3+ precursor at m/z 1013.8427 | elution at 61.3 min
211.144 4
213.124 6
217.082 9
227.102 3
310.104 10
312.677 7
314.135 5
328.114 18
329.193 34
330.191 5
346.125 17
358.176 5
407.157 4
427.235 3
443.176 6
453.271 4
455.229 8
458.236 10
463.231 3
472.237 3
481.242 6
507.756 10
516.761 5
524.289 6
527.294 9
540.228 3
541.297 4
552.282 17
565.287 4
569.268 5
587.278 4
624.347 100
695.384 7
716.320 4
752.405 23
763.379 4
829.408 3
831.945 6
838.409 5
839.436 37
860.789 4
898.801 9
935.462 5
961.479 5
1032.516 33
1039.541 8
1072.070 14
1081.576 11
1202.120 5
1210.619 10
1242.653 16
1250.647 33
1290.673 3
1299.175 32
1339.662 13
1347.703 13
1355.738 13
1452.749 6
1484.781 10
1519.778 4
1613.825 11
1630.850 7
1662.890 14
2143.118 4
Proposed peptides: {"(+42.01)-SSEPPPPYPGGPTAPLLEEK(+114.04)SGAPPTPGR": "99%"}
PTMs: acetylation on the N-terminus and a diglycine remnant of ubiquitin on K20 | Molecular formula: C135H207N35O45 | Theoretical neutral mass: 3038.4985 Da | Source protein: Cell death-inducing p53-target protein 1 (CDIP1, Q9H305) | Protein's organism: Homo sapiens | Precursor neutral mass: 3038.506 Da | Order taken from the database: S1-S2, P7-Y8, P9-A14, P15-L16, P25-T26, P27-R29
Peaks accounted for: 211.144 int PL; 217.082 b(2); 227.102 int EP; 312.677 y(6)++; 314.135 int SEP; 328.114 b(3)-H2O; 329.193 y(3); 346.125 b(3); 358.176 int PPY; 443.176 b(4); 453.271 int PLLE; 455.229 int PPPY; 458.236 int K(+114.04)SGA; 481.242 int PGGPTA; 527.294 y(5); 540.228 b(5); 541.297 y(10)++; 552.282 int PPPPY; 569.268 int PPYPGG; 624.347 y(6); 695.384 y(7); 716.320 b(7)-H2O; 752.405 y(8); 831.945 y(15)++; 839.436 y(9); 898.801 y(26)+++; 1072.070 y(21)++; 1081.576 y(10); 1202.120 y(23)++; 1210.619 y(11); 1250.647 y(24)++; 1299.175 y(25)++; 1339.662 y(12); 1347.703 y(26)++; 1452.749 y(13); 1662.890 y(15); 2143.118 y(21)

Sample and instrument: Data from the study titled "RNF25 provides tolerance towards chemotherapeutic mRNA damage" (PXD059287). This one is from Homo sapiens. The sample: strain: HAP1; material: cells; dose: 5 µM; time: 4 hours; extract: diGly (ubiquitin remnant) peptide enrichment. Proteolytic enzyme: trypsin. Data were collected with HCD fragmentation on Q Exactive Plus.